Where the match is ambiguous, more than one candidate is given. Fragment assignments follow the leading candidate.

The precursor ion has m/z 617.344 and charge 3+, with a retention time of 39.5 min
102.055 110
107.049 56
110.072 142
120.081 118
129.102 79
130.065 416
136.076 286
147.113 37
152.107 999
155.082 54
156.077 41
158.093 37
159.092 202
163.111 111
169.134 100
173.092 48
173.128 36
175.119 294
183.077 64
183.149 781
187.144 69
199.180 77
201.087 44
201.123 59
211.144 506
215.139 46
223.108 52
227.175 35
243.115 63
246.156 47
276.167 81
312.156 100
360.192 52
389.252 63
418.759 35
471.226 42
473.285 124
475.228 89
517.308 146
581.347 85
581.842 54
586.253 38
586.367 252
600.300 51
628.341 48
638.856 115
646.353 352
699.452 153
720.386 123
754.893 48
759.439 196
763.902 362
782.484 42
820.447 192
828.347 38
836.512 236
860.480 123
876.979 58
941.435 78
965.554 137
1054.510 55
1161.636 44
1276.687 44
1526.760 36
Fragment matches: 183.149: a2 | 211.144: b2 | 763.902: y12++ | 175.119: y1 | 136.076: immonium Y | 586.367: y5 | 836.512: y7 | 820.447: y13++ | 699.452: y6 | 110.072: immonium H | 965.554: y8 | 473.285: y4 | 720.386: y11++ | 638.856: y10++ | 102.055: immonium E | 312.156: DK(cr) internal | 581.347: y9++ | 199.180: LI-CO internal | 201.123: IS internal | 876.979: y14++ | 754.893: y12-H2O++ | 246.156: y2 | 158.093: y1-NH3 | 173.128: IS-CO internal | 227.175: LI internal | 418.759: y7++
Likeliest peptide: PLISYDK(cr)EHIINLAR (90%)
Elemental formula: C85H136N22O24
Calculated monoisotopic mass: 1849.0098 Da
Order not shown by the fragments: N12-L13

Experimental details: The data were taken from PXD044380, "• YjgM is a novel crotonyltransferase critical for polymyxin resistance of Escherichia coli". The sample material stems from Escherichia coli. Sample conditions: material: whole-cell protein; genotype: wild type; extract: crotonyl-lysine peptide enrichment. Digestion was done with trypsin. Acquired on Q Exactive with HCD.